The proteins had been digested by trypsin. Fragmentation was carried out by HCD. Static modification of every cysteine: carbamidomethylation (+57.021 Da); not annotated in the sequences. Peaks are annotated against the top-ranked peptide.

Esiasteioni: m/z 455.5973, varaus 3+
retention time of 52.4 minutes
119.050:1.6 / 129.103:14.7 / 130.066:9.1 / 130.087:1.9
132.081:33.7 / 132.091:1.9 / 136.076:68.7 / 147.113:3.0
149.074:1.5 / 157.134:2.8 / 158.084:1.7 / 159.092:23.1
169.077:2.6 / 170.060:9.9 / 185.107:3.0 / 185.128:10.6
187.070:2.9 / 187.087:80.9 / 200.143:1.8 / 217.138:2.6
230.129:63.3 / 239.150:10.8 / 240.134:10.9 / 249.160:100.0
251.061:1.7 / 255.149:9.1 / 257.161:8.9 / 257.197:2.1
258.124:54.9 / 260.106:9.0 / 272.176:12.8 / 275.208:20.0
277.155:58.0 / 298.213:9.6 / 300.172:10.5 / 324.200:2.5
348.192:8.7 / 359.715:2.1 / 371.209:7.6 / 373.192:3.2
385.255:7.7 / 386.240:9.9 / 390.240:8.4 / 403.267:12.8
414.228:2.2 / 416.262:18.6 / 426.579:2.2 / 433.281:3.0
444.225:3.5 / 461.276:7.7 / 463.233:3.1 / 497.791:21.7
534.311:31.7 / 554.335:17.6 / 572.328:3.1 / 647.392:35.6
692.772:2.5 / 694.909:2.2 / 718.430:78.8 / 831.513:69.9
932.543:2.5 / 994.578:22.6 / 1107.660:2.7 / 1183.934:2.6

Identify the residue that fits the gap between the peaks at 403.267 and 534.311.
The two peaks differ by 131.044; this matches methionine (M), residue mass 131.040.

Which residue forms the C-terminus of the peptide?
K, that is, lysine.

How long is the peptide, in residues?
11 residues in total.

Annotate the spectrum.
y1 +K (147.113); y2 +K (275.208); y3 +Q (403.267); y4 +M (534.311); y5 +L (647.392); y5(2+) (324.200); y6 +A (718.430); y6(2+) (359.715); y7 +L (831.513); y7(2+) (416.262); y8 +Y (994.578); y8(2+) (497.791); y9 +L (1107.660); y9(2+) (554.335); b2 +AW (258.124); b3 +L (371.209); y1-H2O (129.103); y1-NH3 (130.087); y2-H2O (257.197); y3-H2O (385.255); y3-NH3 (386.240); a2 (230.129); int(LA-CO) (157.134); int(LA) (185.128); int(LY-CO) (249.160); int(QK) (257.161); int(MQ) (260.106); int(WL-CO) (272.176); int(LY) (277.155); int(LAL) (298.213); int(WL) (300.172); int(YLA) (348.192); int(LMQ) (373.192); int(LYL) (390.240); int(ALMQ) (444.225); int(LYLA) (461.276); int(WLY) (463.233); Imm-Y (136.076); Imm-W (159.092)

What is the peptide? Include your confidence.
1) AWLYLALMQKK	98%

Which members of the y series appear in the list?
y1, y2, y3, y4, y5, y6, y7, y8 and y9.

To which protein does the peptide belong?
RUN and FYVE domain-containing protein 1 (RUFY1, Q96T51), residues 209 to 219.

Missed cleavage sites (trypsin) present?
Number missed: 1, directly after K10.

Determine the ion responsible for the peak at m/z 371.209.
Peak m/z 371.209 -> b3: the first 3 residues (AWL), charge 1+.